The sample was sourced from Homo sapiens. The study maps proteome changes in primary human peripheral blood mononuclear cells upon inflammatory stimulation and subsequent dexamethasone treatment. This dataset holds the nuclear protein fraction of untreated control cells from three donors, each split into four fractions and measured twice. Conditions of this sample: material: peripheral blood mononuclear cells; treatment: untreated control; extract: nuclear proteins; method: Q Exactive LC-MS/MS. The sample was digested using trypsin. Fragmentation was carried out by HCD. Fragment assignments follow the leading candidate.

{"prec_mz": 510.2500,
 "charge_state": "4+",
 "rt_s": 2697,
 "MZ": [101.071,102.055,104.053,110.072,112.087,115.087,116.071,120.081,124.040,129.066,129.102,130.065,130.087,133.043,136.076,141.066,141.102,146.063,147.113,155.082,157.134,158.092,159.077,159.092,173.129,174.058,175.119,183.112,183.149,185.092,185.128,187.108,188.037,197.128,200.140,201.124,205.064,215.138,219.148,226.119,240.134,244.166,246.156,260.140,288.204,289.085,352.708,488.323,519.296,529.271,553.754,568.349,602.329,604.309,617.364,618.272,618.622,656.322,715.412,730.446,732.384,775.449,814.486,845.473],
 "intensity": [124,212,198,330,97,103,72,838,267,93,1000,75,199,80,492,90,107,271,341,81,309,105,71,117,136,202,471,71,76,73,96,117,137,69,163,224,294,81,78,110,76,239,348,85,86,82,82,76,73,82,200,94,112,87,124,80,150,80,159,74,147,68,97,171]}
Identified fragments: 102.055: E immonium; 112.087: R-NH3 immonium; 133.043: C(cam) immonium; 136.076: Y immonium; 157.134: a2; 158.092: y1-NH3; 175.119: y1; 185.128: b2; 219.148: b4-NH3++; 246.156: y2; 553.754: y10++; 604.309: y6; 618.272: y11++; 618.622: y16+++; 656.322: y17+++
Shortlist:
1. ALLRDYAEAC[Carbamidomethyl]RDASAEAR (highly likely, 90%)
Mods: carbamidomethylation on C10
Molecular formula: C83H136N28O30S
Calculated monoisotopic mass: 2036.9698 Da
Precursor mass error: +0.5 ppm
Matched intensity: 26%
Neutral mass: 2036.971 Da
Order not fixed by the main ion series: L3-A7, A9-D12, A13-E16